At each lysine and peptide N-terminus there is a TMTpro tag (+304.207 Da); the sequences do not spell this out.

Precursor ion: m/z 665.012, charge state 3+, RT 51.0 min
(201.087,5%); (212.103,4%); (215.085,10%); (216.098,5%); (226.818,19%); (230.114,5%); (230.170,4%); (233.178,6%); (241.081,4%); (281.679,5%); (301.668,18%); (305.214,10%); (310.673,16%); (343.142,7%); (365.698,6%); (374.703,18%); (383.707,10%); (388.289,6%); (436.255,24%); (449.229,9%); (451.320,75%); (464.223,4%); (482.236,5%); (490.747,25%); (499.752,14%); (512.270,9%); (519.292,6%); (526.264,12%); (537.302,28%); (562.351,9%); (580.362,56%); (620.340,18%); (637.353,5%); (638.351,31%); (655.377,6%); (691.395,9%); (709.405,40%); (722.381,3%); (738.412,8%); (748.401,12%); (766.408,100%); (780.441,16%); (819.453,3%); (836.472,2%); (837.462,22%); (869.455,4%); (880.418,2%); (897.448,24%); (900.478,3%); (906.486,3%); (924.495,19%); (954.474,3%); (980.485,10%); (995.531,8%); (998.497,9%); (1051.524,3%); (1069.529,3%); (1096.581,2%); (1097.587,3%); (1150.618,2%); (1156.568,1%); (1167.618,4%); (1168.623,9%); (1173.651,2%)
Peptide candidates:
  MTTQMTASGAEEK: almost certain, 99%
Elemental formula: C70[13C]14H143N17[15N]4O29S2; Matched intensity: 71%; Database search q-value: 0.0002; Protein's organism: Bdellovibrio bacteriovorus; Residues whose order the peaks leave open: none
Matched peaks: 766.408 -> b4, 451.320 -> y1, 580.362 -> y2, 709.405 -> y3, 638.351 -> b3, 537.302 -> b2, 897.448 -> b5, 436.255 -> b1, 837.462 -> y5, 924.495 -> y6, 620.340 -> b3-H2O, 780.441 -> y4, 748.401 -> b4-H2O, 980.485 -> b6-H2O, 305.214 -> intact tag, 562.351 -> y2-H2O, 998.497 -> b6, 691.395 -> y3-H2O, 995.531 -> y7, 738.412 -> a4, 519.292 -> b2-H2O, 216.098 -> int. ASG, 201.087 -> int. AE, 230.114 -> int. TQ, 281.679 -> y2-H2O++, 869.455 -> a5, 212.103 -> int. TQ-H2O, 819.453 -> y5-H2O, 1069.529 -> b7, 1097.587 -> y8 isotope, 1051.524 -> b7-H2O, 906.486 -> y6-H2O, 1096.581 -> y8, 880.418 -> b5-NH3, 1156.568 -> b8

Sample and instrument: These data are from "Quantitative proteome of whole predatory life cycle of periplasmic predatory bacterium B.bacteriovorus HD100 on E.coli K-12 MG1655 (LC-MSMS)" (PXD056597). Material from Bdellovibrio bacteriovorus HD100 was analysed. Recorded for this sample: strain: HD100 and K-12 MG1655; material: cell pellet; genotype: wild type; medium: Ca/HEPES buffer. Peptides were generated by digestion with trypsin. The spectra were recorded on Orbitrap Fusion Lumos.